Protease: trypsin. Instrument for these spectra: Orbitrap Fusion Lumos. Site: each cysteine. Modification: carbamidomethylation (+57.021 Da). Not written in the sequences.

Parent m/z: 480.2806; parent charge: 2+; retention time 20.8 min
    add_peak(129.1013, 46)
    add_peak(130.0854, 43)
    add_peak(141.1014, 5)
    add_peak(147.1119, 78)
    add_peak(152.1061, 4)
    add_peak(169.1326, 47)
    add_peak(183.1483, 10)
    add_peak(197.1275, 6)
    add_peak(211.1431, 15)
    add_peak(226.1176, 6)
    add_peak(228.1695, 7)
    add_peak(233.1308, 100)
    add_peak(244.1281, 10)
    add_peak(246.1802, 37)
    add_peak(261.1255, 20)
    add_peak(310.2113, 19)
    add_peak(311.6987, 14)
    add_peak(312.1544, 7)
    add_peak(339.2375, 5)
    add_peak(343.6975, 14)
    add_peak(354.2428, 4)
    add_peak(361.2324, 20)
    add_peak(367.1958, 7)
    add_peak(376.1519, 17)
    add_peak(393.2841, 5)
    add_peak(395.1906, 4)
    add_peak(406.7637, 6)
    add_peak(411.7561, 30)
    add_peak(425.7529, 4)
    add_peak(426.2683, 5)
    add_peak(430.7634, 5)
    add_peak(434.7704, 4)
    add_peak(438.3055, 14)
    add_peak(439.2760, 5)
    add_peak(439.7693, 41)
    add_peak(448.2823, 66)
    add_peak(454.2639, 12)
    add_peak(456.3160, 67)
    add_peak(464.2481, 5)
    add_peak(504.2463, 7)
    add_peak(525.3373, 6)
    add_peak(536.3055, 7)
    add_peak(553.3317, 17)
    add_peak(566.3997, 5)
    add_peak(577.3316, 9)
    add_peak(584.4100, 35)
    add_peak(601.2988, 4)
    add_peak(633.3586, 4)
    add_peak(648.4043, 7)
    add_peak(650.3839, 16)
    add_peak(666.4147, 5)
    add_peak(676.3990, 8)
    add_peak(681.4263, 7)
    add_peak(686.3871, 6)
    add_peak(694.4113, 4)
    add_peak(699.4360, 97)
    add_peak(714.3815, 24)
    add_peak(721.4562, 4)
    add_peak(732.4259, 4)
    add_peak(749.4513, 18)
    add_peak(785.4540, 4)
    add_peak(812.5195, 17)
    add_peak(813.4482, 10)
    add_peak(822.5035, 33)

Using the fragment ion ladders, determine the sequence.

The precursor appears at m/z 480.2806 with charge 2+; its neutral mass is 958.547 Da.

y-ion ladder, read starting at the C-terminus, from H2O plus a proton (19.018):
y1 147.1119: +128.0941 = K
y2 246.1802: +99.0683 = V
y4 456.3160: +210.1358 = tentatively L/I + P, order unknown
y5 584.4100: +128.0940 = K
y6 699.4360: +115.0260 = D
y7 812.5195: +113.0835 = L/I
Step from the last y ion to MH+: 147.03 = M(+15.99)

b ions in order from the N-terminus, measured from a proton (1.007):
b2 261.1255: +260.1182 = tentatively L/I + M(+15.99), or P + Y, order unknown
b3 376.1519: +115.0264 = D
b4 504.2463: +128.0944 = K
b5 601.2988: +97.0525 = P
b6 714.3815: +113.0827 = L/I
b7 813.4482: +99.0667 = V
From the end of the b ladder to the whole peptide (MH+, less water): 128.10 = K

Calculated mass 958.552 Da; matched peptide M[Oxidation]IDKPIVK. The steps do not tell L from I, so the letters chosen there are not shown by the ladders.

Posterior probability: 99%
Fragment assignments: 129.1013 y1-H2O, 130.0854 y1-NH3, 147.1119 y1, 183.1483 internal PI-CO, 197.1275 b2-CH4SO, 211.1431 internal PI, 228.1695 y2-H2O, 233.1308 a2, 244.1281 internal DK, 246.1802 y2, 261.1255 b2, 310.2113 internal PIV, 312.1544 b3-CH4SO, 339.2375 internal KPI, 376.1519 b3, 406.7637 y7^2+, 438.3055 y4-H2O, 448.2823 prec-CH4SO^2+, 454.2639 internal IDKP, 456.3160 y4, 504.2463 b4, 584.4100 y5, 601.2988 b5, 650.3839 b6-CH4SO, 681.4263 y6-H2O, 686.3871 a6, 699.4360 y6, 714.3815 b6, 749.4513 b7-CH4SO, 785.4540 a7, 812.5195 y7, 813.4482 b7